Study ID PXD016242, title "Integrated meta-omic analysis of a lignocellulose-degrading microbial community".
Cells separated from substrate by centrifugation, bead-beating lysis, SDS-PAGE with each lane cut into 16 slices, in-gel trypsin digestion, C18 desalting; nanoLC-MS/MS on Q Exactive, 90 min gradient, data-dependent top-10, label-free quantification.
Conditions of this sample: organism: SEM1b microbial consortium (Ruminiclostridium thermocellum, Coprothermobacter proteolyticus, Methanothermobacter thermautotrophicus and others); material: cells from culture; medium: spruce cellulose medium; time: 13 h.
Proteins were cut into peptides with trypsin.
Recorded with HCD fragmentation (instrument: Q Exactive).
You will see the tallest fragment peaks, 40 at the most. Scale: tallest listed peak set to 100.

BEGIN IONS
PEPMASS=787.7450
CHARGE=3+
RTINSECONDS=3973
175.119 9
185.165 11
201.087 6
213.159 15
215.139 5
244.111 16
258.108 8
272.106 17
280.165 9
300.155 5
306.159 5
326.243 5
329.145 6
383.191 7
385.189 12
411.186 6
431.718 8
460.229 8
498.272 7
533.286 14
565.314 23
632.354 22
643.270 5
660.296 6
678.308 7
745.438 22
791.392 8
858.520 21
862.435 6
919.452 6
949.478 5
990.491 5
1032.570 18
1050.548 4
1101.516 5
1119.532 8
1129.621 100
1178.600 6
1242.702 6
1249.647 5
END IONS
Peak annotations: 1129.621 [y9], 565.314 [y9++], 745.438 [y6], 632.354 [y5], 858.520 [y7], 1032.570 [y8], 272.106 [internal-PC(+71.04)], 244.111 [internal-PC(+71.04)-CO], 213.159 [internal-IV], 533.286 [y4], 385.189 [internal-LPC(+71.04)], 185.165 [internal-IV-CO], 175.119 [y1], 1119.532 [b11], 258.108 [b2], 791.392 [b7], 678.308 [b6], 498.272 [internal-LPC(+71.04)L], 411.186 [b4-NH3], 1242.702 [y10], 201.087 [internal-AE], 919.452 [b9], 862.435 [b8], 329.145 [internal-AGAE], 660.296 [b6-H2O], 1101.516 [b11-H2O], 326.243 [internal-LIV], 306.159 [y2], 300.155 [internal-EGI], 990.491 [b10]
Rank 1: QEGISYIAGAELPC(+71.04)LIVNIMR (0.90)
Modified residues: propionamide on C14 | Calculated monoisotopic mass: 2360.2232 Da | Mass error: -4.3 ppm | Cleavages seen: 15 of 20 | Protein: 2-oxoglutarate ferredoxin oxidoreductase subunit alpha (SAMN05660923_01080, A0A1H2VD18) | Species: Tepidimicrobium xylanilyticum | Stretches of unproven order: Q1-E2, G3-Y6, N18-I19